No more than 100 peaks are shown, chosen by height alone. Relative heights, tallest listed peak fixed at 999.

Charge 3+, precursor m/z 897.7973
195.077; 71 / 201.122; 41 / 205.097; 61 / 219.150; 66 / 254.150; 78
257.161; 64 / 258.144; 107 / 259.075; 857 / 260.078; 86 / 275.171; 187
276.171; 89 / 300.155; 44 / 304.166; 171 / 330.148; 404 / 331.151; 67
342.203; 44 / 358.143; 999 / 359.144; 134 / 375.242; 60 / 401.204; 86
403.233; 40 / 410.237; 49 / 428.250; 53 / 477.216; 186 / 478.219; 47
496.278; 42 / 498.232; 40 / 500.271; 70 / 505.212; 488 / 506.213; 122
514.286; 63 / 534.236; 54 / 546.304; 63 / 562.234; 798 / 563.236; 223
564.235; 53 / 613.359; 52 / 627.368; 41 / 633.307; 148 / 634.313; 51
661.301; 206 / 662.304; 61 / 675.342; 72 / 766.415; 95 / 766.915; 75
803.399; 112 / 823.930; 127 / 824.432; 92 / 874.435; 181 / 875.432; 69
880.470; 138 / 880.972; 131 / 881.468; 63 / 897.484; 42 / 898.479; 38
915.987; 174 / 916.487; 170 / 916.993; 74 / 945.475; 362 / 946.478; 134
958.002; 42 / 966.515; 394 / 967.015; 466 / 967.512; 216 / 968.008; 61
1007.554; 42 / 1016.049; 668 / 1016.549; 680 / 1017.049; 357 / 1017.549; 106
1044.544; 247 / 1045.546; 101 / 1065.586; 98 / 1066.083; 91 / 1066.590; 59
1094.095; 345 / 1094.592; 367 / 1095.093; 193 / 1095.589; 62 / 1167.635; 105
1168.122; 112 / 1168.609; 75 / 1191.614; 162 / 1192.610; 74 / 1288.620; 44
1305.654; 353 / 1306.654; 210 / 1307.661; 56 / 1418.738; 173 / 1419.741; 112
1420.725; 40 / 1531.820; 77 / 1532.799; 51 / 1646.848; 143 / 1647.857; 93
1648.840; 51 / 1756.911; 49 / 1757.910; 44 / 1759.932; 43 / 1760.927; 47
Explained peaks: 275.171 y2 | 546.304 y4 | 675.342 y5 | 803.399 y6 | 874.435 y7 | 945.475 y8 | 1044.544 y9 | 1191.614 y10 | 1305.654 y11 | 1418.738 y12 | 1531.820 y13 | 766.415 y13²⁺ | 1646.848 y14 | 823.930 y14²⁺ | 1759.932 y15 | 880.470 y15²⁺ | 915.987 y16²⁺ | 966.515 y17²⁺ | 1016.049 y18²⁺ | 1065.586 y19²⁺ | 1094.095 y20²⁺ | 1167.635 y21²⁺ | 259.075 b2 | 358.143 b3 | 505.212 b4 | 562.234 b5 | 661.301 b6 | 257.161 y2-H2O | 258.144 y2-NH3 | 1288.620 y11-NH3 | 958.002 y17-NH3²⁺ | 195.077 b2-CH4SO | 498.232 b5-CH4SO | 330.148 a3 | 477.216 a4 | 534.236 a5 | 633.307 a6 | 201.122 internal-VT | 205.097 internal-FG | 300.155 internal-AID | 304.166 internal-VFG | 342.203 internal-IDL | 401.204 internal-TAID | 403.233 internal-VFGV | 260.078 b2+i | 331.151 a3+i | 359.144 b3+i | 478.219 a4+i | 506.213 b4+i | 563.236 b5+i | 564.235 b5+2i | 634.313 a6+i | 662.304 b6+i | 766.915 y13²⁺+i | 824.432 y14²⁺+i | 875.432 y7+i | 880.972 y15²⁺+i | 881.468 y15²⁺+2i | 916.487 y16²⁺+i | 916.993 y16²⁺+2i | 946.478 y8+i | 967.015 y17²⁺+i | 967.512 y17²⁺+2i | 968.008 y17²⁺+3i | 1016.549 y18²⁺+i | 1017.049 y18²⁺+2i | 1017.549 y18²⁺+3i | 1045.546 y9+i | 1066.083 y19²⁺+i | 1066.590 y19²⁺+2i | 1094.592 y20²⁺+i | 1095.093 y20²⁺+2i | 1095.589 y20²⁺+3i | 1192.610 y10+i | 1306.654 y11+i | 1307.661 y11+2i | 1419.741 y12+i | 1647.857 y14+i | 1760.927 y15+i
Putative IDs: {"(-17.03)-QM(+15.99)VFGVVTAIDLLNFVAAQERDQK": "99%"}
Mods: cyclisation to pyroglutamate on the N-terminus and oxidation on M2
Molecular formula: C120H191N31O37S
Calculated mass: 2690.3738 Da
Precursor mass error: -1.4 ppm
Bonds covered: 20 of 23
From protein: Cystathionine beta-synthase (CBS, P35520)
Protein positions: 528-551
Species: Homo sapiens
Precursor neutral mass: 2690.370 Da
Stretches of unproven order: Q1-M2, R21-D22, Q23-K24

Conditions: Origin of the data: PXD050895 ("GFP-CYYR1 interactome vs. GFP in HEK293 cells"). This one is from Homo sapiens. Sample conditions: strain: HEK293; material: cell lysate; extract: GFP-Trap affinity pull-down. The digestion used trypsin. Instrument and fragmentation method: Q Exactive HF-X, HCD.